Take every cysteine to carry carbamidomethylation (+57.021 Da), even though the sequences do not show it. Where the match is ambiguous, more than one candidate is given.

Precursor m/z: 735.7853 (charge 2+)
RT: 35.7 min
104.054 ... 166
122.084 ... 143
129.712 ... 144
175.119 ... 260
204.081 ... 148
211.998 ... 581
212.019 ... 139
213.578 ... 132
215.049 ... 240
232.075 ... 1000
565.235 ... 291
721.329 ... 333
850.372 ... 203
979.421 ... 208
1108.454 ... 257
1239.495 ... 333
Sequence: ACMEEEGVTCER
How sure: 99%
Other contenders: none found
PTMs: only the fixed ones | Formula: C55H91N17O24S3 | Mass error: -1.7 ppm | Matched intensity: 70% | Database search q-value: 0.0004
Peak assignments: 232.075 = b(2), 721.329 = y(6), 1239.495 = y(10), 565.235 = y(4), 175.119 = y(1), 1108.454 = y(9), 979.421 = y(8), 850.372 = y(7), 104.054 = immonium M, 204.081 = a(2)

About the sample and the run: Proteins were proteolysed with trypsin. Spectrometer: Q Exactive HF.